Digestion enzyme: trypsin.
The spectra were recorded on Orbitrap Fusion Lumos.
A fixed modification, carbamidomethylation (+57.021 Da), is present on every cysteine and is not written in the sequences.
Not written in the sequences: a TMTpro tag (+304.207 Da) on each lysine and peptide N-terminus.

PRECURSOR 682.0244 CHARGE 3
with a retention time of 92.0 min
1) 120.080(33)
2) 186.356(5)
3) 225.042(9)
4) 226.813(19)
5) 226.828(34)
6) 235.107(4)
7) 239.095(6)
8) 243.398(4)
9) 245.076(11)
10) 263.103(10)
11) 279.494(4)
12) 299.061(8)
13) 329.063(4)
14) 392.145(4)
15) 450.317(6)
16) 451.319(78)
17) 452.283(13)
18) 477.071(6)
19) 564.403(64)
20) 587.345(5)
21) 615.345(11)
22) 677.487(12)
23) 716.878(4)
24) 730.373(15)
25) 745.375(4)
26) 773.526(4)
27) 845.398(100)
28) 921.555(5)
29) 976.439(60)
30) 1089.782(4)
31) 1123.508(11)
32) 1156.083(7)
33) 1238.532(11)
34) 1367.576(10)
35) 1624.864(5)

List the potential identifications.
FYDDMFDELLK, probability 99%

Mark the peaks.
451.319 = y1, 564.403 = y2, 677.487 = y3, 921.555 = y5, 452.283 = b1, 615.345 = b2, 730.373 = b3, 845.398 = b4, 976.439 = b5, 1123.508 = b6, 1238.532 = b7, 1367.576 = b8, 587.345 = a2, 235.107 = internal-FD-CO, 245.076 = internal-DE, 263.103 = internal-FD, 392.145 = internal-FDE, 120.080 = F immonium